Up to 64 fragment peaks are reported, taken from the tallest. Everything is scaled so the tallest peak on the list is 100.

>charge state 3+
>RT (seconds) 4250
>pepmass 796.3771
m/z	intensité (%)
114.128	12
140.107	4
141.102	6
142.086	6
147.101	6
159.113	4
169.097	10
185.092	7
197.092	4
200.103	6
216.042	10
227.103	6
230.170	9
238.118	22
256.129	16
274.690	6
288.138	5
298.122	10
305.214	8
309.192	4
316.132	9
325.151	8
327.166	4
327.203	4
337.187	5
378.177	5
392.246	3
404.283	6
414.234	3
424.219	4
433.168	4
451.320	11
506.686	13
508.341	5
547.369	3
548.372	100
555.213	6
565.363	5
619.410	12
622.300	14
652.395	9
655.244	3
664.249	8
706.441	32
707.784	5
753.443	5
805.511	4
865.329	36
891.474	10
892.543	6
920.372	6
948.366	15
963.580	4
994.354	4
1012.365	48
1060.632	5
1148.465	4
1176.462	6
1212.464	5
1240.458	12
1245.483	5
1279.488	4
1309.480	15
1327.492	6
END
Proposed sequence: [+304.2071]-SDDY[+79.9663]M[+15.9949]PMSPASVSAPK[+304.2071], probability 0.99
PTMs: a TMTpro tag on the N-terminus, phosphorylation on Y4, oxidation on M5 and a TMTpro tag on K16 | Molecular formula: C87[13C]14H162N19[15N]4O36PS2 | Calculated mass: 2386.1083 Da | Error: +0.5 ppm | Explained intensity: 69% | Backbone bonds with an ion: 13 of 15 | Observed mass: 2386.109 Da
Peak assignments: 141.102 [internal PA-28], 169.097 [internal PA], 185.092 [internal SP], 216.042 [immonium Y(ph)], 238.118 [internal SPA-18], 256.129 [internal SPA], 274.690 [y2^2], 298.122 [internal PMS-18], 305.214 [tag ion], 316.132 [internal PMS], 392.246 [b1], 451.320 [y1], 548.372 [y2], 619.410 [y3], 622.300 [b3], 706.441 [y4], 805.511 [y5], 865.329 [b4], 892.543 [y6], 948.366 [b5-64], 963.580 [y7], 994.354 [b5-18], 1012.365 [b5], 1060.632 [y8], 1176.462 [b7-64], 1212.464 [a7], 1240.458 [b7], 1309.480 [b8-18], 1327.492 [b8]

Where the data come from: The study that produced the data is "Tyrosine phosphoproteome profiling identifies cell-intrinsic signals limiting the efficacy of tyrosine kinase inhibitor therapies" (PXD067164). Sample from Homo sapiens. Urea lysis, reduction/alkylation, trypsin digestion, C18 desalting, TMTpro labelling and pooling, anti-phosphotyrosine (4G10, PT-66) immunoprecipitation plus Fe-NTA enrichment; 140-min C18 nanoLC gradient, DDA on Orbitrap Exploris 480. Sample conditions: material: cultured cancer cells; medium: RPMI-1640 with 10% FBS; extract: phosphotyrosine peptide immunoprecipitation then Fe-NTA enrichment. Proteins were proteolysed with trypsin. Fragment spectra were generated by HCD and measured on Orbitrap Exploris 480.